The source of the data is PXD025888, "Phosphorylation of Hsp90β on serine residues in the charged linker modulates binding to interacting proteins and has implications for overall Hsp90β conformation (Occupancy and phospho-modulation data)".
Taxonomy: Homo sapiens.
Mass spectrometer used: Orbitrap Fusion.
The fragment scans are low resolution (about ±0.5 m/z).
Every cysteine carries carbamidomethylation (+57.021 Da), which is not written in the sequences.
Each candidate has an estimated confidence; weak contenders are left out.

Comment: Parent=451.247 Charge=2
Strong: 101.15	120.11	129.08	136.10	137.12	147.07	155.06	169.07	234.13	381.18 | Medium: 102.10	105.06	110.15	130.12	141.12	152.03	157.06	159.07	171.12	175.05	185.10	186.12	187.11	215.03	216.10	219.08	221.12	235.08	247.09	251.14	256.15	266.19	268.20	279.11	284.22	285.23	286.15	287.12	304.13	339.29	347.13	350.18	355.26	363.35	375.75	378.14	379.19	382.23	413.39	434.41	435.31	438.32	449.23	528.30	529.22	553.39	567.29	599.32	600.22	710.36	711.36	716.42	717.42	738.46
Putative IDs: {"GQYDVAIK(+8)": "secure, 99%"}
Mods: a heavy SILAC label on K8; Formula: C34[13C]6H64N8[15N]2O13; Share of listed intensity explained: 28%; Neutral mass: 900.479 Da; Stretches of unproven order: G1-Q2
Peak identities:
| m/z | ion |
|---|---|
| 155.06 | y1 +K(+8) |
| 268.20 | y2 +I |
| 339.29 | y3 +A |
| 438.32 | y4 +V |
| 553.39 | y5 +D |
| 716.42 | y6 +Y |
| 186.12 | b2 +GQ |
| 169.07 | b2-NH3 |
| 136.10 | immonium Y |
| 717.42 | y6 isotope |